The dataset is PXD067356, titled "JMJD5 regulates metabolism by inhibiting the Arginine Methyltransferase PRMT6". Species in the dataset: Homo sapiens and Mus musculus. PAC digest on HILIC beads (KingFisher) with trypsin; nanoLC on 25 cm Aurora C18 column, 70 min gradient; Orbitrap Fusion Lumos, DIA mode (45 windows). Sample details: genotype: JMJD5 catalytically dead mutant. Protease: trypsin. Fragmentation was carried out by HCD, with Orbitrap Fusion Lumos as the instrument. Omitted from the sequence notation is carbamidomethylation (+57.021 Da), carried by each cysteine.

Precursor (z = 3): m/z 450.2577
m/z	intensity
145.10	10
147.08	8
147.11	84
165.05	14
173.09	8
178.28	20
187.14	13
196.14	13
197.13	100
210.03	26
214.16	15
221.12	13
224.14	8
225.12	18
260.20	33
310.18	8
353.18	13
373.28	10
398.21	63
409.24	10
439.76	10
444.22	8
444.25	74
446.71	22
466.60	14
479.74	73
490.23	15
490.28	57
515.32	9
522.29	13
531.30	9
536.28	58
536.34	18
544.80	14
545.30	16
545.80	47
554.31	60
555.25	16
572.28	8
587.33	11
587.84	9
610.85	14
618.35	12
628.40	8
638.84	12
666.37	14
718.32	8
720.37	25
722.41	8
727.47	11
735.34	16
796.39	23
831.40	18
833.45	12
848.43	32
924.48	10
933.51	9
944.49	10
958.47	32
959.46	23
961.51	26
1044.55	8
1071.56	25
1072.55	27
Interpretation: QLQTRADYLIK, probability 75% or QLQTRADYLLK, probability 25%
The I/L forms fit the peaks equally well.
Measured neutral mass: 1347.751 Da
Peak identities (top candidate):
145.10	10	?
147.08	8	?
147.11	84	y1+
165.05	14	?
173.09	8	?
178.28	20	?
187.14	13	y3++
196.14	13	?
197.13	100	?
210.03	26	?
214.16	15	a2+
221.12	13	?
224.14	8	b2-H2O+
225.12	18	b2-NH3+
260.20	33	y2+
310.18	8	?
353.18	13	b3-NH3+
373.28	10	y3+
398.21	63	b7-H2O++
409.24	10	?
439.76	10	y7++
444.22	8	int TRAD
444.25	74	precursor-H2O+++
446.71	22	?
466.60	14	?
479.74	73	b8-H2O++
490.23	15	?
490.28	57	y8++
515.32	9	?
522.29	13	?
531.30	9	?
536.28	58	b9-H2O++
536.34	18	y4+
544.80	14	?
545.30	16	y9-H2O++
545.80	47	y9-NH3++
554.31	60	y9++
555.25	16	?
572.28	8	?
587.33	11	?
587.84	9	?
610.85	14	y10++
618.35	12	?
628.40	8	?
638.84	12	?
666.37	14	?
718.32	8	?
720.37	25	?
722.41	8	y6+
727.47	11	?
735.34	16	?
796.39	23	b7-NH3+
831.40	18	?
833.45	12	?
848.43	32	?
924.48	10	?
933.51	9	?
944.49	10	?
958.47	32	b8-H2O+
959.46	23	b8-NH3+
961.51	26	?
1044.55	8	?
1071.56	25	b9-H2O+
1072.55	27	b9-NH3+